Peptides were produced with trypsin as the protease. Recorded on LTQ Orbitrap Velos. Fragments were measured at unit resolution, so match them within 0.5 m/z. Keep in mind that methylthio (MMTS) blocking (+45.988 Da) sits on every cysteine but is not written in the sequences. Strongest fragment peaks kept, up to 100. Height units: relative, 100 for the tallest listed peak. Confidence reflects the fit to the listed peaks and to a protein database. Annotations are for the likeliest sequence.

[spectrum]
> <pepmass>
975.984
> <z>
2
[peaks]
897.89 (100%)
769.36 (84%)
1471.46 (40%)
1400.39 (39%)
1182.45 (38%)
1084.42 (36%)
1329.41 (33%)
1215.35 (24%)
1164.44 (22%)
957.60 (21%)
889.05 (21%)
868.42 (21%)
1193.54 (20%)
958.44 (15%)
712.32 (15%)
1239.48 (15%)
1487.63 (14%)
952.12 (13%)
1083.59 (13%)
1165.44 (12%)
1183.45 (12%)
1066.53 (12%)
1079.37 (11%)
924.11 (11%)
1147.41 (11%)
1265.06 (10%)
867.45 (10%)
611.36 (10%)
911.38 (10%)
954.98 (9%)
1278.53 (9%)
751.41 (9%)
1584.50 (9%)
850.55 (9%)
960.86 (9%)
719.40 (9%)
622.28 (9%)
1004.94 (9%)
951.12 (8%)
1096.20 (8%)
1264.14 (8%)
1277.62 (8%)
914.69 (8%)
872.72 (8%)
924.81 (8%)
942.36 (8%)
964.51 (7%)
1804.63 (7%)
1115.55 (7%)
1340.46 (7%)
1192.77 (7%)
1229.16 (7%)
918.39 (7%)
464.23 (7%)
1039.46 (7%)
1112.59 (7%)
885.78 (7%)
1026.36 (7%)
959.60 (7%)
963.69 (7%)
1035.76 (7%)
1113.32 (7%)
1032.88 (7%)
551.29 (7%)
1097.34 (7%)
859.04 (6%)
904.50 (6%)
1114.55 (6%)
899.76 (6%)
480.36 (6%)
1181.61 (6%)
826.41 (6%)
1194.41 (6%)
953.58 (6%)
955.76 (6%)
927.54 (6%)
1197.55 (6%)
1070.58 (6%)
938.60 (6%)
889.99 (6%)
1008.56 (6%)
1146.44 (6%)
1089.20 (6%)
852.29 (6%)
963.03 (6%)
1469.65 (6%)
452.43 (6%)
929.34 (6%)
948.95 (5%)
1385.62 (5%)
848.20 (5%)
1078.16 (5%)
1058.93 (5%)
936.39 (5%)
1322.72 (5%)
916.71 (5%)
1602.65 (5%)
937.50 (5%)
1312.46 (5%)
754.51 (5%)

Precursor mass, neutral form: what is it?
Using (m/z − 1.00728) × 2, the mass is 1949.953 Da.

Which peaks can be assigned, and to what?
| m/z | ion |
|---|---|
| 464.23 | y4 |
| 480.36 | b5 |
| 551.29 | b6 |
| 611.36 | y5 |
| 622.28 | b7 |
| 712.32 | y6 |
| 719.40 | b8-17 |
| 769.36 | y7 |
| 867.45 | b9 |
| 868.42 | y8 |
| 889.05 | y17-18(2+) |
| 897.89 | y17(2+) |
| 1066.53 | b11-17 or y10-18 |
| 1083.59 | b11 |
| 1084.42 | y10 |
| 1164.44 | b12-18 |
| 1182.45 | b12 |
| 1183.45 | b12 13C |
| 1215.35 | y11 |
| 1239.48 | b13 |
| 1329.41 | y12 |
| 1340.46 | b14 |
| 1400.39 | y13 |
| 1469.65 | b15-18 |
| 1471.46 | y14 |
| 1487.63 | b15 |
| 1584.50 | y15 or b16-18 |
| 1602.65 | b16 |
| 1804.63 | b18 |

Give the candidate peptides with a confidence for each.
GVPLIAANMDTVGTFDMAK
Estimated confidence: almost certain, 99%

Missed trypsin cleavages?
None present.

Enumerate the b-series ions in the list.
b5, b6, b7, b9, b11, b12, b13, b14, b15, b16 and b18.